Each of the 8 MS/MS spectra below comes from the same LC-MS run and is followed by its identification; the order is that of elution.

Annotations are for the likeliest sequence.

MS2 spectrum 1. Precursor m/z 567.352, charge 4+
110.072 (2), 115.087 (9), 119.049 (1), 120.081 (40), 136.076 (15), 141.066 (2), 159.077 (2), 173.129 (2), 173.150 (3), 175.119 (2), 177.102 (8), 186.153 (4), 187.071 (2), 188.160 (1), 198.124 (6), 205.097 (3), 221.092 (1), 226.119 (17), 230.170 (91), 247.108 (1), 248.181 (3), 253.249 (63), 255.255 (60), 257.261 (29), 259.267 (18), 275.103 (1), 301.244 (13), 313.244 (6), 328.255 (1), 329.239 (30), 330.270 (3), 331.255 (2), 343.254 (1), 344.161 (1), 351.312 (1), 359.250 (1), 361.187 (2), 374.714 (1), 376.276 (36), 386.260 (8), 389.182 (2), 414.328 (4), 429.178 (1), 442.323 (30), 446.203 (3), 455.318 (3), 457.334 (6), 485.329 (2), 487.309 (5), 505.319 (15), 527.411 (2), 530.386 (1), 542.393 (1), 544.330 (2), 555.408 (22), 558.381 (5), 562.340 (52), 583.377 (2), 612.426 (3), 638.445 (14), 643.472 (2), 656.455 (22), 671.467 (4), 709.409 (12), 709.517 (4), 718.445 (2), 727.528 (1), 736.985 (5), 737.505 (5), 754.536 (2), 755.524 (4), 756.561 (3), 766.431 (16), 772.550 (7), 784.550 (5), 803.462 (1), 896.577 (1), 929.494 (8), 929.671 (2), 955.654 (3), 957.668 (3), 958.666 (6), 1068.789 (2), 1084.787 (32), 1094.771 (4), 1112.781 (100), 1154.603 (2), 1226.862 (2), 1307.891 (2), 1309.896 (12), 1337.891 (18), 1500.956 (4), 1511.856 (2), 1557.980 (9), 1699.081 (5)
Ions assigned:
* 376.276 = y1
* 505.319 = y2
* 562.340 = y3
* 709.409 = y4
* 766.431 = y5
* 929.494 = y6
* 1154.603 = y8
* 1511.856 = y9
* 329.239 = b1
* 442.323 = b2
* 555.408 = b3
* 656.455 = b4
* 755.524 = b5
* 1112.781 = b6
* 1337.891 = b8
* 1500.956 = b9
* 1557.980 = b10
* 359.250 = y1-NH3
* 487.309 = y2-H2O
* 544.330 = y3-H2O
* 374.714 = y5-H2O(2+)
* 638.445 = b4-H2O
* 1094.771 = b6-H2O
* 301.244 = a1
* 414.328 = a2
* 527.411 = a3
* 727.528 = a5
* 1084.787 = a6
* 1309.896 = a8
* 159.077 = internal GE-CO
* 177.102 = internal GF-CO
* 187.071 = internal GE
* 198.124 = internal PQ-CO
* 205.097 = internal GF
* 221.092 = internal YG
* 226.119 = internal PQ
* 389.182 = internal PQY
* 446.203 = internal PQYG
* 455.318 = internal K(+229.16)P
* 457.334 = internal VK(+229.16)
* 558.381 = internal TVK(+229.16)
* 583.377 = internal K(+229.16)PQ
* 671.467 = internal LTVK(+229.16)
* 120.081 = immonium F
* 136.076 = immonium Y
* 230.170 = tag ion
Top candidate: (+229.16)-VILTVK(+229.16)PQYGFGEK(+229.16)
ID confidence: very high, 99%

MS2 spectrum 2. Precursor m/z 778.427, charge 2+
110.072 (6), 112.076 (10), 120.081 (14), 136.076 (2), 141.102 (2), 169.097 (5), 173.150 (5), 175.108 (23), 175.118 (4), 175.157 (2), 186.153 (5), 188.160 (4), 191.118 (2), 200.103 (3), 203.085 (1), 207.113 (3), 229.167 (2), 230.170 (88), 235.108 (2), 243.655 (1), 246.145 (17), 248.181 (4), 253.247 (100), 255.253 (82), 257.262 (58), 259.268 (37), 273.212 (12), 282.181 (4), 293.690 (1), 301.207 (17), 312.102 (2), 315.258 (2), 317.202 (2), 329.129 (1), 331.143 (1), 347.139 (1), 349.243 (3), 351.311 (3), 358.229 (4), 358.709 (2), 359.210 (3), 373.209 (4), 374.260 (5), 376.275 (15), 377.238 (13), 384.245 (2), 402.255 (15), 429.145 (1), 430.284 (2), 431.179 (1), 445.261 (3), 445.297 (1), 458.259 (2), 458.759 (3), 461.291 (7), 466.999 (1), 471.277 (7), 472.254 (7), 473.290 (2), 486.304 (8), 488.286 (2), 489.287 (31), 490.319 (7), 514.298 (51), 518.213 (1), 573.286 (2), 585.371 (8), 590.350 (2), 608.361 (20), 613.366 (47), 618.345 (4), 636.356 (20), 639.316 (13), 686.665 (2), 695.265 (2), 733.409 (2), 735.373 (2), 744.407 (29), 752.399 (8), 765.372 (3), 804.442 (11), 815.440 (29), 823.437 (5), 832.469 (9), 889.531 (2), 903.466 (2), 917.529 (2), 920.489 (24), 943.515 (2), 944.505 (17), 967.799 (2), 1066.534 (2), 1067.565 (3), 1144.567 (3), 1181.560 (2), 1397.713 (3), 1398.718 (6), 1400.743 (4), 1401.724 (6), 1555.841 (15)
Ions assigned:
* 376.275 = y1
* 490.319 = y2
* 639.316 = y3
* 752.399 = y4
* 823.437 = y5
* 920.489 = y6
* 1067.565 = y7
* 301.207 = b1
* 402.255 = b2
* 489.287 = b3
* 636.356 = b4
* 733.409 = b5
* 804.442 = b6
* 917.529 = b7
* 1066.534 = b8
* 473.290 = y2-NH3
* 735.373 = y4-NH3
* 903.466 = y6-NH3
* 384.245 = b2-H2O
* 471.277 = b3-H2O
* 618.345 = b4-H2O
* 273.212 = a1
* 374.260 = a2
* 461.291 = a3
* 608.361 = a4
* 889.531 = a7
* 1555.841 = parent
* 282.181 = internal PAL
* 431.179 = internal PALC[+45.9877]
* 120.081 = immonium F
* 230.170 = tag ion
Top candidate: [+229.1629]-ATSFPALC[+45.9877]NK[+229.1629]
ID confidence: high, 90%

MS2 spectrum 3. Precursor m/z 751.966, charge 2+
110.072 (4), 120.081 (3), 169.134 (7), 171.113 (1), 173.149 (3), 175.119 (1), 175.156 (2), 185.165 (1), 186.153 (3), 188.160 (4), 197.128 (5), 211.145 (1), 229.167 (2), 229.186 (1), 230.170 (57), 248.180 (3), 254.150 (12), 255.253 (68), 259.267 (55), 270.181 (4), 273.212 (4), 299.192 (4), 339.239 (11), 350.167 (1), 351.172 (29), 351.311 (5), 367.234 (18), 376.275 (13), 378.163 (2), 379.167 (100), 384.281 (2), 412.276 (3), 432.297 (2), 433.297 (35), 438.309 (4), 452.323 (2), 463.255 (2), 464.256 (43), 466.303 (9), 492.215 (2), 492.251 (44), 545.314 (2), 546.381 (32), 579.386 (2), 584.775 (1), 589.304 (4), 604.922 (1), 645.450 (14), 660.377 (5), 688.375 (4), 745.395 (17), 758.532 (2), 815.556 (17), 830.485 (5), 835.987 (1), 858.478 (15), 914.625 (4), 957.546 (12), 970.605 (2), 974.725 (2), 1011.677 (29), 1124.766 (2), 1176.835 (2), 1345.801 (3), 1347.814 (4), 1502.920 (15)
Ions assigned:
* 376.275 = y1
* 433.297 = y2
* 546.381 = y3
* 645.450 = y4
* 758.532 = y5
* 815.556 = y6
* 914.625 = y7
* 1011.677 = y8
* 1124.766 = y9
* 379.167 = b1
* 492.251 = b2
* 589.304 = b3
* 688.375 = b4
* 745.395 = b5
* 858.478 = b6
* 957.546 = b7
* 351.172 = a1
* 464.256 = a2
* 660.377 = a4
* 830.485 = a6
* 1502.920 = parent
* 169.134 = internal PV-CO
* 171.113 = internal GL
* 197.128 = internal PV
* 211.145 = internal IP
* 254.150 = internal PVG
* 270.181 = internal VGL
* 367.234 = internal IPVG
* 466.303 = internal PVGLV
* 579.386 = internal PVGLVI
* 230.170 = tag ion
Top candidate: [+229.1629]-C[+45.9877]IPVGLVIGK[+229.1629]
ID confidence: high, 90%

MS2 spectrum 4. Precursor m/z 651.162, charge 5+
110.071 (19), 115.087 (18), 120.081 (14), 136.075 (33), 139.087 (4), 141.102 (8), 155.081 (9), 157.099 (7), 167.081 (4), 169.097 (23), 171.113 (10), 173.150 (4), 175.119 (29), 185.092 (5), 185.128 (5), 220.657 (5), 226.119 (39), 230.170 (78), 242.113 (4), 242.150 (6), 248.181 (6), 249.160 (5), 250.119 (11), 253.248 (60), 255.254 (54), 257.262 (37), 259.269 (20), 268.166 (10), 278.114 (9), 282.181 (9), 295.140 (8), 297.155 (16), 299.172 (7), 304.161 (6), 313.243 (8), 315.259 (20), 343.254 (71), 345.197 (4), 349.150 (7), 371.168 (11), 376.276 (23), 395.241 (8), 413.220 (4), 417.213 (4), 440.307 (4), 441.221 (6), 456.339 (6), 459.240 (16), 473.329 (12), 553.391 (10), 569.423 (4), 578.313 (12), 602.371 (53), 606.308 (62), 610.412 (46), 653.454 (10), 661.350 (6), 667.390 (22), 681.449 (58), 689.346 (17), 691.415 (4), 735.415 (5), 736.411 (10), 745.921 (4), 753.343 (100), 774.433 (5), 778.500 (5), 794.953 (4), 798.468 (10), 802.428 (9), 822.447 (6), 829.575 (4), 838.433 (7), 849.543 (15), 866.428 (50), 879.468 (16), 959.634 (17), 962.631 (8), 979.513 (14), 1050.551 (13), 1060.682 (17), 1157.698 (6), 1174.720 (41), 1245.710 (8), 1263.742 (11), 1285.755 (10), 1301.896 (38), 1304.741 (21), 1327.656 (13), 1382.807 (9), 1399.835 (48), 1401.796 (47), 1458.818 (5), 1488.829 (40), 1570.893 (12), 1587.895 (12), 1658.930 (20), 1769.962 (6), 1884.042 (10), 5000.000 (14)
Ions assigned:
* 376.276 = y1
* 602.371 = y3
* 959.634 = y4
* 1060.682 = y5
* 1174.720 = y6
* 1399.835 = y8
* 1570.893 = y10
* 345.197 = b1
* 459.240 = b3
* 606.308 = b4
* 753.343 = b5
* 866.428 = b6
* 979.513 = b7
* 1050.551 = b8
* 1327.656 = b10
* 1157.698 = y6-NH3
* 1285.755 = y7-NH3
* 1382.807 = y8-NH3
* 691.415 = y8-H2O(2+)
* 689.346 = b5-CH4SO
* 802.428 = b6-CH4SO
* 578.313 = a4
* 838.433 = a6
* 242.150 = internal IGA
* 299.172 = internal LAN
* 349.150 = internal ANY
* 798.468 = internal PQNTK(+229.16)
* 120.081 = immonium F
* 136.075 = immonium Y
* 230.170 = tag ion
Top candidate: (+229.16)-DGGFM(+15.99)ILANYIGALGNPQNTK(+229.16)PEK(+229.16)
ID confidence: very high, 99%

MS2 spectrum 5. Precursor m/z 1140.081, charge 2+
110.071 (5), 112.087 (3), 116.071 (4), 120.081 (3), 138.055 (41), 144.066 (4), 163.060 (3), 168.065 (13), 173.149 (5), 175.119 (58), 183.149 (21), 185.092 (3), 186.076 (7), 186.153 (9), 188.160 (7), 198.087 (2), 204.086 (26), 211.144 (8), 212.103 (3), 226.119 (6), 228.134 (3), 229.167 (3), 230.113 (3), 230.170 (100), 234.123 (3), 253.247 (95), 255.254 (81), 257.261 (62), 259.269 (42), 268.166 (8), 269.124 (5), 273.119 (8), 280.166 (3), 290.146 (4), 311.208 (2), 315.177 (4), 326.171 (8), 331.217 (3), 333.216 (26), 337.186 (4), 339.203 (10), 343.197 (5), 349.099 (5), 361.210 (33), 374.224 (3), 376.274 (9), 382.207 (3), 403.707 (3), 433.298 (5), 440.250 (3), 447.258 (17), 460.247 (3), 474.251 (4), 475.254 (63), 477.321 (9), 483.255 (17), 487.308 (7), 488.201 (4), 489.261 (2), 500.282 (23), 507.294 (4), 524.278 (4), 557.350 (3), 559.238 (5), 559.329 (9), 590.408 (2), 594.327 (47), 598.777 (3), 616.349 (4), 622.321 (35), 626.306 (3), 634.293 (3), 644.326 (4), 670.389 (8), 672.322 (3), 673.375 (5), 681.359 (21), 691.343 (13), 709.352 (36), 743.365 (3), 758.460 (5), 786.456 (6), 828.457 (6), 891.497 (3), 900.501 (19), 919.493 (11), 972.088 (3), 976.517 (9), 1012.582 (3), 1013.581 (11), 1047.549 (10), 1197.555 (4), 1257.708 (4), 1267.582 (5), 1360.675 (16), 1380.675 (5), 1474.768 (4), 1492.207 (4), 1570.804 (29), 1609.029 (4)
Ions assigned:
* 175.119 = y1
* 290.146 = y2
* 500.282 = y4
* 670.389 = y6
* 828.457 = y8
* 1012.582 = y10
* 1360.675 = y14
* 1570.804 = y16
* 361.210 = b1
* 475.254 = b2
* 622.321 = b3
* 709.352 = b4
* 919.493 = b6
* 976.517 = b7
* 1047.549 = b8
* 1267.582 = b10
* 1380.675 = b11
* 273.119 = y2-NH3
* 483.255 = y4-NH3
* 672.322 = y14-NH3(2+)
* 691.343 = b4-H2O
* 333.216 = a1
* 447.258 = a2
* 594.327 = a3
* 681.359 = a4
* 891.497 = a6
* 212.103 = internal AGT-H2O
* 230.113 = internal AGT
* 268.166 = internal PLG
* 326.171 = internal PID
* 339.203 = internal PLGA
* 343.197 = internal LAGT
* 349.099 = internal GAC[+45.9877]A
* 488.201 = internal PLGAC[+45.9877]
* 559.238 = internal PLGAC[+45.9877]A
* 112.087 = immonium R-NH3
* 120.081 = immonium F
* 230.170 = tag ion
Top candidate: [+229.1629]-MNFSPLGAC[+45.9877]ALAGTGLPIDR
ID confidence: high, 90%

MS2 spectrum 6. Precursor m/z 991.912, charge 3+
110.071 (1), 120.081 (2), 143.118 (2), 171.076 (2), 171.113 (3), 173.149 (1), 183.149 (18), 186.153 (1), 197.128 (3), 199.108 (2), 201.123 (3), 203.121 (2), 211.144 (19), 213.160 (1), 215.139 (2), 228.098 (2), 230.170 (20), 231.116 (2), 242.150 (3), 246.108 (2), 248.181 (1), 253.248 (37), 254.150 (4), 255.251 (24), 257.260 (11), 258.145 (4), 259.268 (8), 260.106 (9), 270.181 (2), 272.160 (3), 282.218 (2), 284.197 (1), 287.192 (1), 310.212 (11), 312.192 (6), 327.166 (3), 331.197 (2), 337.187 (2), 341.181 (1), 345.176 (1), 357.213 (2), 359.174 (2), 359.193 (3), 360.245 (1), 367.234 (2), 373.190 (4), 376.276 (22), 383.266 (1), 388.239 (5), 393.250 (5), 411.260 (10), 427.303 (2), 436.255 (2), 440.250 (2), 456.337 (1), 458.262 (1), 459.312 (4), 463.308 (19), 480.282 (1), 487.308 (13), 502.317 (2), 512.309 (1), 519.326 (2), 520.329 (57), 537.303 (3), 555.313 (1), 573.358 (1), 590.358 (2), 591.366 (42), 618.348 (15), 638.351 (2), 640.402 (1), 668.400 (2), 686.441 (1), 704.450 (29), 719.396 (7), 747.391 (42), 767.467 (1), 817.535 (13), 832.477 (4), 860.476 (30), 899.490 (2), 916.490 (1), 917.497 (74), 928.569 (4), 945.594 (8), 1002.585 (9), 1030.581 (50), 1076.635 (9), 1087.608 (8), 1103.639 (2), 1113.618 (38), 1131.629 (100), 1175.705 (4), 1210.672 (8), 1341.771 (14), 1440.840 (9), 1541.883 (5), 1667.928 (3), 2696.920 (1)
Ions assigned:
* 376.276 = y1
* 463.308 = y2
* 520.329 = y3
* 591.366 = y4
* 704.450 = y5
* 817.535 = y6
* 945.594 = y7
* 1076.635 = y8
* 1175.705 = y9
* 287.192 = b1
* 388.239 = b2
* 487.308 = b3
* 618.348 = b4
* 747.391 = b5
* 860.476 = b6
* 917.497 = b7
* 1030.581 = b8
* 1131.629 = b9
* 1341.771 = b11
* 1440.840 = b12
* 1541.883 = b13
* 502.317 = y3-H2O
* 573.358 = y4-H2O
* 686.441 = y5-H2O
* 928.569 = y7-NH3
* 899.490 = b7-H2O
* 1113.618 = b9-H2O
* 1210.672 = b10-H2O
* 1667.928 = b15-H2O
* 360.245 = a2
* 459.312 = a3
* 590.358 = a4
* 719.396 = a5
* 832.477 = a6
* 1002.585 = a8
* 1103.639 = a9
* 143.118 = internal LG-CO
* 171.113 = internal LG
* 183.149 = internal PI-CO
* 197.128 = internal IT-H2O
* 199.108 = internal TP
* 201.123 = internal TV
* 203.121 = internal VM-CO
* 211.144 = internal PI
* 213.160 = internal IV
* 215.139 = internal IT
* 228.098 = internal TSG-H2O
* 231.116 = internal VM
* 242.150 = internal QL
* 246.108 = internal TSG
* 254.150 = internal GIT-H2O
* 258.145 = internal SGL
* 260.106 = internal MQ
* 270.181 = internal GLV
* 272.160 = internal GIT
* 284.197 = internal LGI
* 310.212 = internal PIV
* 312.192 = internal ITP
* 345.176 = internal VTSG
* 357.213 = internal SGLV
* 359.174 = internal VMQ
* 359.193 = internal TSGL
* 373.190 = internal MQL
* 411.260 = internal TPIV
* 555.313 = internal PIVTSG
* 230.170 = tag ion
Top candidate: (+229.16)-GTVMELGITPIVTSGLVMQLLAGSK(+229.16)
ID confidence: very high, 99%

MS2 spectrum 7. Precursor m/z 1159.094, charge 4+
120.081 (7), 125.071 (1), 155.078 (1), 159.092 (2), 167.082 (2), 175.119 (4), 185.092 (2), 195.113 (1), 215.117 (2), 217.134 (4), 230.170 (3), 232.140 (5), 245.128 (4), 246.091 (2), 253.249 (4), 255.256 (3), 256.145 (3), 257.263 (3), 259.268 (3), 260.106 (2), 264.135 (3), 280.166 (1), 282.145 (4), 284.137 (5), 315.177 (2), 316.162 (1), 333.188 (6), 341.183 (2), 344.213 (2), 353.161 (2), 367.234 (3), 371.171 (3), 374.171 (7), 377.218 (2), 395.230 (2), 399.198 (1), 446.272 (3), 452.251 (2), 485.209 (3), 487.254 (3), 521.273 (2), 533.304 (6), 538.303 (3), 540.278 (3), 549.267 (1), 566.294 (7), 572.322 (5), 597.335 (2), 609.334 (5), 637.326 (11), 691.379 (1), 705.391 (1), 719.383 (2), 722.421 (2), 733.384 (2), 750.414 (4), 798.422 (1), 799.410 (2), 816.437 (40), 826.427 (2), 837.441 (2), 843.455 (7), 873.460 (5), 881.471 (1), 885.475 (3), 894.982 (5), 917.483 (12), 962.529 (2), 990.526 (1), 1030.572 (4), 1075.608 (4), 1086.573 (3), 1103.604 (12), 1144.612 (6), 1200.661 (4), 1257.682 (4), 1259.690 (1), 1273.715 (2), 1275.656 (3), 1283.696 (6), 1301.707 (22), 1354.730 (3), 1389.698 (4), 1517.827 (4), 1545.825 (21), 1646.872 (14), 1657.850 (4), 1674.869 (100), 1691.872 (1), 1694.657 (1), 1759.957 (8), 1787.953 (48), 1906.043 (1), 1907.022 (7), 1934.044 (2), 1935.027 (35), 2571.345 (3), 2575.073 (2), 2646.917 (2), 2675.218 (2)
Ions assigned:
* 175.119 = y1
* 232.140 = y2
* 333.188 = y3
* 446.272 = y4
* 533.304 = y5
* 719.383 = y6
* 816.437 = y7
* 917.483 = y8
* 1030.572 = y9
* 1144.612 = y10
* 1275.656 = y11
* 1389.698 = y12
* 344.213 = b1
* 572.322 = b3
* 843.455 = b5
* 990.526 = b6
* 1103.604 = b7
* 1200.661 = b8
* 1301.707 = b9
* 1545.825 = b11
* 1674.869 = b12
* 1787.953 = b13
* 1935.027 = b14
* 2571.345 = b21
* 215.117 = y2-NH3
* 315.177 = y3-H2O
* 316.162 = y3-NH3
* 798.422 = y7-H2O
* 799.410 = y7-NH3
* 826.427 = b5-NH3
* 487.254 = b6-NH3(2+)
* 1086.573 = b7-NH3
* 1283.696 = b9-H2O
* 1657.850 = b12-NH3
* 885.475 = b13-H2O(2+)
* 962.529 = a6
* 1075.608 = a7
* 1273.715 = a9
* 1517.827 = a11
* 1646.872 = a12
* 1759.957 = a13
* 1907.022 = a14
* 167.082 = internal PS-H2O
* 185.092 = internal PS
* 195.113 = internal PP
* 217.134 = internal PF-CO
* 245.128 = internal PF
* 246.091 = internal NM
* 256.145 = internal PW-CO
* 260.106 = internal MQ
* 264.135 = internal PPS-H2O
* 282.145 = internal PPS
* 284.137 = internal PW
* 353.161 = internal PWS-H2O
* 371.171 = internal PWS
* 374.171 = internal PFE
* 395.230 = internal PPSL
* 452.251 = internal PPSLG
* 540.278 = internal PSLGNA
* 566.294 = internal PPSLGN
* 120.081 = immonium F
* 159.092 = immonium W
* 230.170 = tag ion
Top candidate: (+229.16)-NLDRDFLPTPFELFPPSLGNALMQATENMNLTPWSLTGR
ID confidence: very high, 99%

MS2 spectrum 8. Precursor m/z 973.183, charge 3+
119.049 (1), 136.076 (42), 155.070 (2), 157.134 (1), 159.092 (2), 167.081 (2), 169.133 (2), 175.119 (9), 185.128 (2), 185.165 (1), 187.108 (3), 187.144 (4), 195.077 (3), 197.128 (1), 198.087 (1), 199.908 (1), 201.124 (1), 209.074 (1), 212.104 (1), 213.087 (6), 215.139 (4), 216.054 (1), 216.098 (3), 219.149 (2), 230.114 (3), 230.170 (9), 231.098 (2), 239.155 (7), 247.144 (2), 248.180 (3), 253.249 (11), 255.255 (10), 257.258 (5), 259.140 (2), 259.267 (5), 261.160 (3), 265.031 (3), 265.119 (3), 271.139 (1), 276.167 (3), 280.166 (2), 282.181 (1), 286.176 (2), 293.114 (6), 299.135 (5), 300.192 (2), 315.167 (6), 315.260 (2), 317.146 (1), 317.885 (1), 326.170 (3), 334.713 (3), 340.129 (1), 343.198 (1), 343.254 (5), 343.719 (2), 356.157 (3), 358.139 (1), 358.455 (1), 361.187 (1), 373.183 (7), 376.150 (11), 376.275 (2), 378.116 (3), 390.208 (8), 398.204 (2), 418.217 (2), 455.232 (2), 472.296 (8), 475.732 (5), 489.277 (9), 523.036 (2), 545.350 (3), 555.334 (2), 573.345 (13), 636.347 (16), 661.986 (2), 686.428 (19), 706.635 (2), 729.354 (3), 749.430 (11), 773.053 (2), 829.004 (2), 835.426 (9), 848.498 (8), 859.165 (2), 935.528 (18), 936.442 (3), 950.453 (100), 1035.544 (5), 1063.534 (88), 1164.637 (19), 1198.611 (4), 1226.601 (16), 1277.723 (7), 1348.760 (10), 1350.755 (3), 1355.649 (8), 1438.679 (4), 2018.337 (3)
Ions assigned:
* 175.119 = y1
* 276.167 = y2
* 390.208 = y3
* 489.277 = y4
* 636.347 = y5
* 749.430 = y6
* 848.498 = y7
* 935.528 = y8
* 1164.637 = y10
* 1277.723 = y11
* 1348.760 = y12
* 343.254 = b1
* 472.296 = b2
* 573.345 = b3
* 686.428 = b4
* 835.426 = b5
* 950.453 = b6
* 1063.534 = b7
* 1226.601 = b8
* 1355.649 = b9
* 259.140 = y2-NH3
* 373.183 = y3-NH3
* 555.334 = b3-H2O
* 1438.679 = b10-H2O
* 315.260 = a1
* 545.350 = a3
* 1035.544 = a7
* 1198.611 = a8
* 157.134 = internal LA-CO
* 185.128 = internal LA
* 187.108 = internal SV
* 187.144 = internal TL-CO
* 197.128 = internal TL-H2O
* 198.087 = internal QS-H2O
* 212.104 = internal TQ-H2O
* 213.087 = internal ET-H2O
* 215.139 = internal TL
* 216.098 = internal QS
* 219.149 = internal FV-CO
* 230.114 = internal TQ
* 231.098 = internal ET
* 247.144 = internal FV
* 261.160 = internal IF
* 265.031 = internal C[+45.9877]D
* 265.119 = internal YE-CO
* 282.181 = internal SVI-H2O
* 286.176 = internal TLA
* 293.114 = internal YE
* 299.135 = internal TQS-H2O
* 300.192 = internal SVI
* 315.167 = internal QSV
* 317.146 = internal TQS
* 343.198 = internal ITQ
* 361.187 = internal FVN
* 378.116 = internal LC[+45.9877]D
* 136.076 = immonium Y
* 230.170 = tag ion
Top candidate: [+229.1629]-LETLC[+45.9877]DLYETLAITQSVIFVNTR
ID confidence: high, 90%

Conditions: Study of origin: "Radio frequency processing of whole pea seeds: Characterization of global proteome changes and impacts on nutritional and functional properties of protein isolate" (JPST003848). Source species: Lathyrus oleraceus subsp. oleraceus. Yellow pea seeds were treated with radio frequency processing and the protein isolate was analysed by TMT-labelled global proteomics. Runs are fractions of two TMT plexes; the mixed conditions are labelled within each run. The sample: material: seed protein isolate. The digestion used trypsin. What were the spectra measured on? Q Exactive.